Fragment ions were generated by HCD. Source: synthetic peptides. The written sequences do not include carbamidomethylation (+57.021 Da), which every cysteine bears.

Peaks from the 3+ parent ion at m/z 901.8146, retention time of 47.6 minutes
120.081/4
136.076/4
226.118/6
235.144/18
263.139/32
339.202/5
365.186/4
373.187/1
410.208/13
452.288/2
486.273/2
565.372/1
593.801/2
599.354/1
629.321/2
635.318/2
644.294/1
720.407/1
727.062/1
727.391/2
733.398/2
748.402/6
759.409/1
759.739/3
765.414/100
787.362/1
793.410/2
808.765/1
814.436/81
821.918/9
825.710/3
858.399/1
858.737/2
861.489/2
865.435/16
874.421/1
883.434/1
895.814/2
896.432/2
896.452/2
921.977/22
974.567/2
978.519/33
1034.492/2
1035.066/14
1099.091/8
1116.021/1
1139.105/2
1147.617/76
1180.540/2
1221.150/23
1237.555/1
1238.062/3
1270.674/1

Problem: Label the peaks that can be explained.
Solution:
593.80: y9^2
629.32: y10^2 +A
793.41: y13^2 +SQL
821.92: y14^2 +G
865.44: y15^2 +S
921.98: y16^2 +L
978.52: y17^2 +I
1035.07: y18^2 +I
1099.09: y19^2 +Q
1147.62: y20^2 +P
765.41: y20^3
1221.15: y21^2 +F
814.44: y21^3
1270.67: y22^2 +V
263.14: b2 +YV
410.21: b3 +F
635.32: b5 +PQ
748.40: b6 +I
861.49: b7 +I
974.57: b8 +L
1139.11: y20-NH3^2
235.14: a2
720.41: a6
895.81: precursor-H2O^3
226.12: internal PQ
339.20: internal PQI
373.19: internal FPQ
452.29: internal PQII
486.27: internal FPQI
565.37: internal PQIIL
120.08: imm F
136.08: imm Y

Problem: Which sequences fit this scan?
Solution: YVFPQIILSGSQLAPERHYEISR
Reliability: 0.99